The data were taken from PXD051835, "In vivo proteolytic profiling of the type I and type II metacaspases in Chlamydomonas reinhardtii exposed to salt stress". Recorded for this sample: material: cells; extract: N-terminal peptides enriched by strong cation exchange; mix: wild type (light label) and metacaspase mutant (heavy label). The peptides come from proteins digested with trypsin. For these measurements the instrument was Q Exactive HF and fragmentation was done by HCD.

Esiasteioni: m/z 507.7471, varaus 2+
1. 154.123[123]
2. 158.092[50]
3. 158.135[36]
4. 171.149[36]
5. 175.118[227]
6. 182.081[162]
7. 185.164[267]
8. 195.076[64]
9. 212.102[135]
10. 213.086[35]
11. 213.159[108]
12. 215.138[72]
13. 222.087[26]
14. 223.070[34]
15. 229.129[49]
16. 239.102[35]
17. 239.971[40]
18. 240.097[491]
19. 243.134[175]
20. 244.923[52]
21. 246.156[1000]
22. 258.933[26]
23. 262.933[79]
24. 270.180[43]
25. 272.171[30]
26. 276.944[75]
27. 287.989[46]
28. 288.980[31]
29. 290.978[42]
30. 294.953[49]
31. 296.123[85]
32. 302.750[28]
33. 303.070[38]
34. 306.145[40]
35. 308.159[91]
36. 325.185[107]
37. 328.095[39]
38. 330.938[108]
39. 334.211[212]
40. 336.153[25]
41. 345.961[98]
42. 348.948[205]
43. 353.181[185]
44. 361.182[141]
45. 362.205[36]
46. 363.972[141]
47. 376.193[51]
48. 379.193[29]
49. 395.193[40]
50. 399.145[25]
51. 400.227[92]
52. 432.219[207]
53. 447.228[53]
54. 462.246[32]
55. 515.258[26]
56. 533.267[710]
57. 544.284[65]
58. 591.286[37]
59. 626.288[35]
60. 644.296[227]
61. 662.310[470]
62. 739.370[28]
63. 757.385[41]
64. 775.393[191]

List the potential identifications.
{"[Gln->pyro-Glu]-QQLETADAR": "high"}

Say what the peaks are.
y1-NH3 158.092
y1 175.118
a2 212.102
int. LE-CO 215.138
b2-H2O 222.087
b2-NH3 223.070
y2-NH3 229.129
b2 240.097
int. LE 243.134
y2 246.156
a3 325.185
b3-NH3 336.153
b3 353.181
y3 361.182
y7-H2O++ 379.193
y4 432.219
y5-H2O 515.258
y5 533.267
y6-H2O 644.296
y6 662.310
y7-H2O 757.385
y7 775.393

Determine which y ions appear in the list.
y1, y2, y3, y4, y5, y6 and y7.

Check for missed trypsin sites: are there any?
Count: 0.

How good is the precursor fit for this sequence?
Referenced to the computed m/z of 507.7462, the error is +1.8 ppm.

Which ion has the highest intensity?
You are looking at y2 at m/z 246.156, which corresponds to the last 2 residues (AR), charge 1+.